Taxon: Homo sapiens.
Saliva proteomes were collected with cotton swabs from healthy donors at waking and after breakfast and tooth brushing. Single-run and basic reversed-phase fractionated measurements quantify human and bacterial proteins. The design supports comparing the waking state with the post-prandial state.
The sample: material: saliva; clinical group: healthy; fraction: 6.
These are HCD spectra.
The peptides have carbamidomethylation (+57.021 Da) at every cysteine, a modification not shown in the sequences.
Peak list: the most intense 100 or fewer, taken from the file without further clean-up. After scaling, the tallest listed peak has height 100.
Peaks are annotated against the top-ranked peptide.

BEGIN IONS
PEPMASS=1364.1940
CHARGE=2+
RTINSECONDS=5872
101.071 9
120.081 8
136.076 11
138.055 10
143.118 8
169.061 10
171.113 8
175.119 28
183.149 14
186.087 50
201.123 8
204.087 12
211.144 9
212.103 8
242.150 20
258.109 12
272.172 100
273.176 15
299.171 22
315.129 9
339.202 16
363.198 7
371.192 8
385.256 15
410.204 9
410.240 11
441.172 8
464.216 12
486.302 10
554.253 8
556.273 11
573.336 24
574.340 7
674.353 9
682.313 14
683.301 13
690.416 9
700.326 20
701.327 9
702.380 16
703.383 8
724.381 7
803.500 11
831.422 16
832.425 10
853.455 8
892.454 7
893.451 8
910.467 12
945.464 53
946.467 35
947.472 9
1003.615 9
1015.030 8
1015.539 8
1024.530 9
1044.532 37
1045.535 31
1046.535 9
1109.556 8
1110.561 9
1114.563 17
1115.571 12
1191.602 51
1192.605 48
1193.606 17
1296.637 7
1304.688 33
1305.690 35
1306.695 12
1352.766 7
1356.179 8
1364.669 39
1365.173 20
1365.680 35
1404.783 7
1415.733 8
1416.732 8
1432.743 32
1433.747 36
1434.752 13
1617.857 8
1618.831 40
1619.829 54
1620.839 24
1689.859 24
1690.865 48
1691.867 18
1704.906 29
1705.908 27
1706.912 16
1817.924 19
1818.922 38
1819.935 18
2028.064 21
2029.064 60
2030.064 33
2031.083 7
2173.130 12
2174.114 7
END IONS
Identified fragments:
y1 +R: 175.12
y2 +P: 272.17
y3 +I: 385.26
y4 +T: 486.30
y5 +S: 573.34
y6 +E: 702.38
y7 +E: 831.42
y8 +N: 945.46
y9 +V: 1044.53
y10 +F: 1191.60
y11 +L: 1304.69
y12 +Q: 1432.74
y13 +W: 1618.83
y14 +A: 1689.86
y15 +Q: 1817.92
y17 +PI: 2028.06
b2 +GQ: 186.09
b3 +L: 299.17
b5 +QE: 556.27
b7 +GS: 700.33
b9 +PI: 910.47
b11 +QA: 1109.56
b2-NH3: 169.06
b4-NH3: 410.20
b7-H2O: 682.31
b7-NH3: 683.30
b9-H2O: 892.45
int. PI-CO: 183.15
int. PI: 211.14
int. QL: 242.15
int. QE: 258.11
int. QEG: 315.13
int. PIQ: 339.20
int. LQE: 371.19
int. PIQA: 410.24
int. PIQAWQ: 724.38
immonium Q: 101.07
immonium F: 120.08
y2 isotope: 273.18
y5 isotope: 574.34
b7 isotope: 701.33
y6 isotope: 703.38
y7 isotope: 832.43
b9-H2O isotope: 893.45
y8 isotope: 946.47
y8 2nd isotope: 947.47
y9 isotope: 1045.54
y9 2nd isotope: 1046.54
b11 isotope: 1110.56
y10 isotope: 1192.61
y10 2nd isotope: 1193.61
y11 isotope: 1305.69
y11 2nd isotope: 1306.70
y12 isotope: 1433.75
y12 2nd isotope: 1434.75
y13 isotope: 1619.83
y13 2nd isotope: 1620.84
y14 isotope: 1690.87
y14 2nd isotope: 1691.87
y15 isotope: 1818.92
y15 2nd isotope: 1819.94
What it could be: {"GQLQEGSPIQAWQLFVNEESTIPR": "firm"}
Chemical formula: C121H187N33O39
Theoretical neutral mass: 2726.3664 Da
Mass error: +2.6 ppm
Taxon: Homo sapiens
Precursor neutral mass: 2726.373 Da